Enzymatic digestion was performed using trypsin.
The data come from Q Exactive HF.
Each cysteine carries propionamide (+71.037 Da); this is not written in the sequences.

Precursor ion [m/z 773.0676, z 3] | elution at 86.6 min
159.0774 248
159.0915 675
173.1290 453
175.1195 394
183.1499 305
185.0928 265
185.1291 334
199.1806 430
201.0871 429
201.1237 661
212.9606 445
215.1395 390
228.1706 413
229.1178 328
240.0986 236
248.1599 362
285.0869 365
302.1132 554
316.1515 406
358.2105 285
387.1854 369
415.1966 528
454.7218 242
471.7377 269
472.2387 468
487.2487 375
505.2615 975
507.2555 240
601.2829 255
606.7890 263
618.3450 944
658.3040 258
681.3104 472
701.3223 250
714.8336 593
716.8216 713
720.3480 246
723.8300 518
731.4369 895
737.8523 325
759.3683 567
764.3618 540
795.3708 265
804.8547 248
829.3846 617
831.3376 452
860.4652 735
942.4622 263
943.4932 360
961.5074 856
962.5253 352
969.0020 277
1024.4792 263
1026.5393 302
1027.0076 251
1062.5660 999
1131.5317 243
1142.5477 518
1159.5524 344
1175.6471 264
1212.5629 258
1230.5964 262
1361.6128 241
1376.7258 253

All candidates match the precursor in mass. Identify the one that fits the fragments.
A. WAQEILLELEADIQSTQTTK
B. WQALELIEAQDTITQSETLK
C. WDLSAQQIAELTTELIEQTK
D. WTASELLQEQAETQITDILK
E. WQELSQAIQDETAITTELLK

C; WDLSAQQIAELTTELIEQTK.

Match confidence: confident
Ions assigned:
immonium W: 159.0915
y2: 248.1599
b2: 302.1132
internal-DLS: 316.1515
y3-H2O: 358.2105
internal-DLSA: 387.1854
b3: 415.1966
internal-IEQT: 472.2387
y4-H2O: 487.2487
y4: 505.2615
y5: 618.3450
b6: 701.3223
y6: 731.4369
b7: 829.3846
y7: 860.4652
b8: 942.4622
y8: 961.5074
y9: 1062.5660
b10: 1142.5477
y10: 1175.6471